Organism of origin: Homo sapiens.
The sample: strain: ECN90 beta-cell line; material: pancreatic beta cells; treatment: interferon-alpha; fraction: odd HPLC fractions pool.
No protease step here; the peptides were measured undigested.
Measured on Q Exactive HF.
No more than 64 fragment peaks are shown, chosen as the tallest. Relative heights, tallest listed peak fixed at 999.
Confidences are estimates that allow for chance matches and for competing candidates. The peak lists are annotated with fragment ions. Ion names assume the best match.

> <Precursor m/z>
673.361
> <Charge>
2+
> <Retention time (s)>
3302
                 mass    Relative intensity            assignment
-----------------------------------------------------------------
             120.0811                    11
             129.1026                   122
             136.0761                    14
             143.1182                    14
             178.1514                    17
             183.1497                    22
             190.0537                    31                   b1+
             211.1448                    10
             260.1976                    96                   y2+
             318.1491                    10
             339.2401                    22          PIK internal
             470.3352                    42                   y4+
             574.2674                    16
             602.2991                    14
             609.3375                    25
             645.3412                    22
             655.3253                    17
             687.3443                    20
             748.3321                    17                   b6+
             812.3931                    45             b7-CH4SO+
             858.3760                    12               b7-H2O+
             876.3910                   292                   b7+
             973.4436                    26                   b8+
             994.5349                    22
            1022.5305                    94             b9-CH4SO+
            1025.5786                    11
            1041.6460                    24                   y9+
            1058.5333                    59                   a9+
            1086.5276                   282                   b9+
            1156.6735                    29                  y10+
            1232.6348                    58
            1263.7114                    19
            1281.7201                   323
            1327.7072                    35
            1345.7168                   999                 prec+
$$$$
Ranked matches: {"[Acetyl]-M[Oxidation]DTSRVQPIKL": "99%"}
Molecular formula: C57H100N16O19S | Cleavages seen: 6 of 10 | Organism: Homo sapiens | Neutral mass: 1344.707 Da | Residues the ladder does not order: T3-V6, K10-L11